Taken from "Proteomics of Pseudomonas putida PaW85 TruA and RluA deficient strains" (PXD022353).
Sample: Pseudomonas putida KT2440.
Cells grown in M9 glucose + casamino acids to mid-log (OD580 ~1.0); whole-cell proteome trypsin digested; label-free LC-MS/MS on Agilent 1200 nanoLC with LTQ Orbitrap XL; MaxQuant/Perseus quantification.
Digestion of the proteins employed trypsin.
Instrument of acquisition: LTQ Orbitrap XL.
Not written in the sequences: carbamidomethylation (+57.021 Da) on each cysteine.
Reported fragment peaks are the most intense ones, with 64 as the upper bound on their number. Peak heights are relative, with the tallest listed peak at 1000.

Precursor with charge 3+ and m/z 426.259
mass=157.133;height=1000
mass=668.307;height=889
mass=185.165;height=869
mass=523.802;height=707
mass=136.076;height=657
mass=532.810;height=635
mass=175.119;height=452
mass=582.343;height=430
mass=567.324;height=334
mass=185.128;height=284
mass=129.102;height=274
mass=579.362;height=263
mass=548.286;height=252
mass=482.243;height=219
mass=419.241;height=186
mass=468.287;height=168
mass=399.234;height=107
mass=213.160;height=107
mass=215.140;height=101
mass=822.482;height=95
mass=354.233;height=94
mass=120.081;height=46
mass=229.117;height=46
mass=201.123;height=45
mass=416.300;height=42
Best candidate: LVELDKYIKR - 0.99
PTMs: none
Formula: C59H101N15O16
Matched intensity: 56%
Cleavages seen: 8 of 9
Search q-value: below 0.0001
Source protein: Uncharacterized protein (PP_5643, A0A140FWJ5)
Residues: 292-301
Species: Pseudomonas putida
Annotation: 136.076 is Imm-Y | 175.119 is y1 | 185.165 is a2 | 201.123 is int(VE-28) | 213.160 is b2 | 229.117 is int(VE) | 354.233 is y5^2 | 416.300 is y3 | 468.287 is y7^2 | 523.802 is y8-18^2 | 532.810 is y8^2 | 579.362 is y4 | 582.343 is y9^2 | 822.482 is y6